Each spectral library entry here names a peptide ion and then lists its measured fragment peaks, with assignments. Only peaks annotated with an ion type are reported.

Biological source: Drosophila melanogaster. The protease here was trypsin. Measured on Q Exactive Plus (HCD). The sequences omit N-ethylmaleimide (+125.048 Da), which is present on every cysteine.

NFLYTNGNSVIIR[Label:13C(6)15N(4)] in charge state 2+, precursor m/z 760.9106
120.081	43	Imm-F
136.076	29	Imm-Y
185.128	22	y1
185.165	15	internal-VI-CO
213.160	16	internal-VI
234.124	75	a2
249.160	11	internal-LY-CO
262.119	77	b2
277.155	6	internal-LY
298.211	11	y2
347.208	6	a3
357.193	11	b3-H2O
358.176	8	b3-NH3
375.203	91	b3
411.296	12	y3
564.809	5	y10-H2O^2
597.396	8	y5
621.347	8	y11-H2O^2
711.439	6	y6
768.460	23	y7
882.505	35	y8
966.521	6	y9-NH3
983.552	83	y9
1128.609	7	y10-H2O
1129.593	8	y10-NH3
1146.615	100	y10
1259.705	34	y11
Confidence in the match: 0.99

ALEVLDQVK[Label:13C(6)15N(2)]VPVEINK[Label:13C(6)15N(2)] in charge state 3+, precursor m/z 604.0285
137.117	24	y1-H2O
155.127	13	y1
157.134	100	a2
185.129	51	b2
185.165	6	internal-VL-CO
197.129	5	internal-VP
201.123	12	internal-EV-CO
213.160	4	internal-VL
215.139	9	internal-LE-CO
229.118	13	internal-EV
243.134	7	internal-LE
244.093	4	internal-DQ
252.144	4	y2-NH3
269.170	15	y2
314.171	16	b3
326.171	4	internal-PVE
354.212	6	y6^2
357.177	6	internal-LDQ
382.254	8	y3
456.245	5	internal-VLDQ
511.297	4	y4
576.854	4	y10-NH3^2
585.370	4	y10^2
642.879	19	y11^2
699.421	34	y12^2
707.418	39	y6
748.955	44	y13^2
804.470	21	y14-H2O^2
806.487	11	y7
813.476	78	y14^2
942.595	15	y8
1041.664	7	y9
Confidence in the match: 0.99

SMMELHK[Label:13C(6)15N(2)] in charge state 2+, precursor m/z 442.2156
84.045	11	Imm-E-H2O
86.097	58	Imm-L/I
102.055	11	Imm-E
104.053	18	Imm-M
110.072	15	Imm-H
137.117	19	y1-H2O
155.127	24	y1
191.085	100	a2
219.080	38	b2
274.176	7	y2-H2O
292.186	13	y2
333.180	12	y5^2
350.120	2	b3
380.192	2	internal-ELH
398.701	14	y6^2
405.270	10	y3
433.210	3	p-H2O^2
511.234	9	internal-MELH
516.304	3	y4-H2O
534.313	17	y4
647.343	6	y5-H2O
665.354	64	y5
796.393	3	y6
Confidence in the match: 0.99